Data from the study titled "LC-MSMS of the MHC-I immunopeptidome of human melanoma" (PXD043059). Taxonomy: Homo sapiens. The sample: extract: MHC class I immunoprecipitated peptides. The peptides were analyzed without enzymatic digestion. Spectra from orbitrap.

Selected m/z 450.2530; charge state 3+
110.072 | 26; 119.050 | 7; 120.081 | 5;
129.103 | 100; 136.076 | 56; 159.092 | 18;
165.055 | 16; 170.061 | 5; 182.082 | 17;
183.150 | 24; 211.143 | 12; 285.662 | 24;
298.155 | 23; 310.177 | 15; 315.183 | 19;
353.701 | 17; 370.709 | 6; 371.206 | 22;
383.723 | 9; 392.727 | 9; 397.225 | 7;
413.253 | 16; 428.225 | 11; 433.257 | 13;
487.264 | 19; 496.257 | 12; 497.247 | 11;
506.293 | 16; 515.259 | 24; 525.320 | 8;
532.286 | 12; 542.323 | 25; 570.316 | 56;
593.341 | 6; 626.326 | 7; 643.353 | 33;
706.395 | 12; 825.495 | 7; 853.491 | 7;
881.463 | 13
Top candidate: RVDGSKPIWKY, 99%
Theoretical neutral mass: 1347.7299 Da
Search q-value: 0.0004
Source protein: FMR1-interacting protein NUFIP2 (NUFIP2, Q7Z417)
Precursor neutral mass: 1347.737 Da
Order not fixed by the main ion series: R1-D3
Labelled peaks: 136.076 [immonium Y] | 643.353 [b6] | 515.259 [b5] | 371.206 [b3] | 487.264 [a5] | 159.092 [immonium W] | 182.082 [y1] | 353.701 [y5^2+] | 310.177 [y2] | 706.395 [y5] | 496.257 [y3] | 497.247 [b5-18] | 428.225 [b4] | 525.320 [int KPIW] | 397.225 [int PIW] | 825.495 [a8] | 626.326 [b6-17] | 853.491 [b8] | 370.709 [b7^2+]